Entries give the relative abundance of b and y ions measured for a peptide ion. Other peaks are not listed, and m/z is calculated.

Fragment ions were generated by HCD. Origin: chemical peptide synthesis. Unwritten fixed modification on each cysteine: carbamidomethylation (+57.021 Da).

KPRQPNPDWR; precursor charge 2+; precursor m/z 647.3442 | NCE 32
175.119: 9 y1+, 361.198: 100 y2+, 382.256: 2 b3+,
467.249: 2 b8++, 510.315: 2 b4+, 534.770: 3 y8++,
583.297: 4 y9++, 721.410: 2 b6+, 784.374: 2 y6+,
912.432: 2 y7+, 933.490: 63 b8+, 1119.569: 2 b9+

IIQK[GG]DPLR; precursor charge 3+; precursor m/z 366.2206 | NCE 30
175.119: 22 y1+, 193.132: 7 y3++, 227.175: 8 b2+,
288.203: 8 y2+, 355.234: 1 b3+, 371.714: 1 y5++,
385.256: 100 y3+, 435.743: 2 y6++, 492.285: 1 y7++,
500.283: 19 y4+, 742.421: 10 y5+, 870.479: 4 y6+

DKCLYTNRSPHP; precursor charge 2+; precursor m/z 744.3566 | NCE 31
116.071: 9 y1+, 244.129: 10 b2+, 253.130: 5 y2+,
404.160: 13 b3+, 517.244: 10 b4+, 569.769: 3 b9++,
618.296: 4 b10++, 622.796: 11 y10++, 686.825: 100 b11++,
707.358: 6 y6+, 808.406: 14 y7+, 971.469: 16 y8+,
1051.499: 6 b8+, 1084.553: 12 y9+, 1138.531: 3 b9+,
1244.584: 7 y10+

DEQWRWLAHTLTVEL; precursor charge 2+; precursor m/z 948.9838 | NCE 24
261.145: 4 y2+, 461.261: 3 y4+, 611.791: 9 b9++,
662.315: 25 b10++, 675.392: 5 y6+, 715.316: 3 b5+,
718.857: 27 b11++, 769.381: 51 b12++, 812.451: 10 y7+,
818.915: 39 b13++, 826.949: 4 y13++, 883.436: 100 b14++,
891.470: 9 y14++, 901.395: 3 b6+, 1014.479: 13 b7+,
1085.516: 19 b8+, 1222.575: 16 b9+, 1323.623: 6 b10+,
1436.707: 5 b11+